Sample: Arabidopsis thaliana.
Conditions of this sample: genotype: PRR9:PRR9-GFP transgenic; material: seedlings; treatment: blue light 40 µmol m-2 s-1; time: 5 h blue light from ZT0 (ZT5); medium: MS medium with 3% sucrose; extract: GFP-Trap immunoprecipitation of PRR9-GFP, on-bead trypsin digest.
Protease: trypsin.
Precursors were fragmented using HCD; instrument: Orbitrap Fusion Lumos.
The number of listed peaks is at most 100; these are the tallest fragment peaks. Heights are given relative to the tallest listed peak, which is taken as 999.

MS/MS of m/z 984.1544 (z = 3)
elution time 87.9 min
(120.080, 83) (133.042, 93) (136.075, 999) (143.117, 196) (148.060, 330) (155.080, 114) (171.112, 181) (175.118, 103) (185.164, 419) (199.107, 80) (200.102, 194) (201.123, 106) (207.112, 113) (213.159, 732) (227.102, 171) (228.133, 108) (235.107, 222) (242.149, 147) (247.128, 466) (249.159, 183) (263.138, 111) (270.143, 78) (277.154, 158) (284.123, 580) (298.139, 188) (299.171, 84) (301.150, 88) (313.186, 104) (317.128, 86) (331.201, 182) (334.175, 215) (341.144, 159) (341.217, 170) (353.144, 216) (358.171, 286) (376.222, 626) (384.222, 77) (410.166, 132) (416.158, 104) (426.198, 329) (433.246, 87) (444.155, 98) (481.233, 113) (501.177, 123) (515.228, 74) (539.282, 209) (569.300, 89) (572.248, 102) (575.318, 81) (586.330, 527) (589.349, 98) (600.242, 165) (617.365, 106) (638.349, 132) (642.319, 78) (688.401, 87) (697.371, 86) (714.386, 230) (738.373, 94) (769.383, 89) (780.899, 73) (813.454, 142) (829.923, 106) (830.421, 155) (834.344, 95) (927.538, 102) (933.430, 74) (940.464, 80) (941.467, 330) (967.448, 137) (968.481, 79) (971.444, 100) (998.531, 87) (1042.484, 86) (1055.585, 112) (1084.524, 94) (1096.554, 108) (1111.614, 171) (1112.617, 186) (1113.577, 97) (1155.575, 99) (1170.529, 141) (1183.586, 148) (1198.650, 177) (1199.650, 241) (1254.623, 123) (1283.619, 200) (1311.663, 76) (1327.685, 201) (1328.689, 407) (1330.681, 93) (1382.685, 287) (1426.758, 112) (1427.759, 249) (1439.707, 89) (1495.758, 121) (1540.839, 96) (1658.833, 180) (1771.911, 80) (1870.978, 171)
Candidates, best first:
- VLYLGAASGTTVSHVSDLVGPEGC[Carbamidomethyl]VYAVE: fairly high, 90%
Elemental formula: C130H204N32O44S
Calculated monoisotopic mass: 2949.4430 Da
Precursor error: -0.5 ppm
Backbone bonds with an ion: 10 of 28
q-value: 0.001
Residues whose order the peaks leave open: V1-L2, L4-A6, S8-D17, G20-V25, Y26-A27
Assignments: 148.06 y(1)+; 247.13 y(2)+; 481.23 y(4)+; 213.16 b(2)+; 376.22 b(3)+; 617.37 b(6)+; 688.40 b(7)+; 1658.83 b(17)+; 829.92 b(17)++; 1771.91 b(18)+; 1870.98 b(19)+; 185.16 a(2)+; 200.10 int GAA; 242.15 int LGA; 284.12 int GPE; 313.19 int LGAA; 317.13 int GC[Carbamidomethyl]V; 334.18 int YLG; 341.14 int GPEG; 433.25 int VYAV; 444.16 int PEGC[Carbamidomethyl]; 133.04 imm C(cam); 136.08 imm Y; 830.42 b(17)++ M+1